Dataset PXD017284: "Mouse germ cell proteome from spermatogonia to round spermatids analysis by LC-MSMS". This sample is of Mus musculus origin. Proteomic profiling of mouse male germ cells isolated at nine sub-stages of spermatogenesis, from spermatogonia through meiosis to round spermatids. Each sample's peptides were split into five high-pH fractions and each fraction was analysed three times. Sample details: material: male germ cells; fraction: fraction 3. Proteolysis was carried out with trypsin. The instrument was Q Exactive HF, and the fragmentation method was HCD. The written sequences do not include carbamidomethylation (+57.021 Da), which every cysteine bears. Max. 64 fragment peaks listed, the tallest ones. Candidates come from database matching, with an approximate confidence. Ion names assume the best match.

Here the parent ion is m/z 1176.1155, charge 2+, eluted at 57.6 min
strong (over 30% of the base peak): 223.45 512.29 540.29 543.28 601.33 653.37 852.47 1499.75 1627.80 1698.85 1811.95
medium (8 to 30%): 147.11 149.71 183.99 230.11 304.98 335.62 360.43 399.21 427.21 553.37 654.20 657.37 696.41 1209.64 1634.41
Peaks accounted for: 601.33 -> y5; 1499.75 -> y14; 1627.80 -> y16 +GA; 1698.85 -> y17 +A; 1811.95 -> y18 +L; 427.21 -> b4; 540.29 -> b5 +L; 653.37 -> b6 +L; 852.47 -> b9 +AGA; 399.21 -> a4; 512.29 -> a5
Matches:
#1 FAAHLLAGAPSEGSEALKPELSR (prob. 90%)
PTMs: none
Elemental formula: C104H167N29O33
Theoretical neutral mass: 2350.2281 Da
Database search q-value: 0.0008
Species: Mus musculus
Precursor neutral mass: 2350.216 Da
Residues the ladder does not order: F1-H4, G8-A9, P10-K18, P19-R23